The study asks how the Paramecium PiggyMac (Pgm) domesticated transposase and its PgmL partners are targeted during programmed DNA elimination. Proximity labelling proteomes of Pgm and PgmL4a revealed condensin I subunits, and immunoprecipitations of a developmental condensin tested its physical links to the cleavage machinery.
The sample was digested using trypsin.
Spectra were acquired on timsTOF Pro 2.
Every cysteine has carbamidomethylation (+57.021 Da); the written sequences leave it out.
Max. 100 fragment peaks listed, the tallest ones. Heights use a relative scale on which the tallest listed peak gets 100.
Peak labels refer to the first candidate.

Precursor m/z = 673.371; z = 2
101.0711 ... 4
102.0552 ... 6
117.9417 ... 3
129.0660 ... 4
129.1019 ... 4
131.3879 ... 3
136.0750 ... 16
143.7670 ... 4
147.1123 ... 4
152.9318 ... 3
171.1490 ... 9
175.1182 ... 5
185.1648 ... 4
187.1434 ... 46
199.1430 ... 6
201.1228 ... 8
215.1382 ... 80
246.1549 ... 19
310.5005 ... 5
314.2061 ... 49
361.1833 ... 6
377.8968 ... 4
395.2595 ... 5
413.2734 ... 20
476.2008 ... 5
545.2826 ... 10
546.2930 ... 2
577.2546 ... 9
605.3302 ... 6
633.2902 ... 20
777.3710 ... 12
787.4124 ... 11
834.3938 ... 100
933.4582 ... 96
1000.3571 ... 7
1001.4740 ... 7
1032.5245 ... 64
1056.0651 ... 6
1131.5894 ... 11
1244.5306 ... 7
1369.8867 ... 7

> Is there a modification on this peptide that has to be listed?
No modifications to list.

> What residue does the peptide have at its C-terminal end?
The residue is arginine (R).

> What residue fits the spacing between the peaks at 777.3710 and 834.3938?
Gap 57.0228: glycine (G), residue mass 57.0215.

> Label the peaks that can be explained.
171.1490: int VV-CO; 175.1182: y1; 187.1434: a2; 199.1430: int VV; 201.1228: int TV; 215.1382: b2; 246.1549: y2; 314.2061: b3; 361.1833: y3; 395.2595: b4-H2O; 413.2734: b4; 577.2546: y5; 777.3710: y7; 834.3938: y8; 933.4582: y9; 1032.5245: y10; 1131.5894: y11

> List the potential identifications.
TLVVVGTVTDDAR
Posterior probability: 0.99

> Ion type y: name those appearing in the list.
y1, y2, y3, y5, y7, y8, y9, y10 and y11.

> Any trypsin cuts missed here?
Count: 0.

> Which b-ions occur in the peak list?
b2, b3 and b4.

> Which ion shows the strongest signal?
m/z: 834.3938 | Ion: y8 | Description: the last 8 residues (GTVTDDAR), charge 1+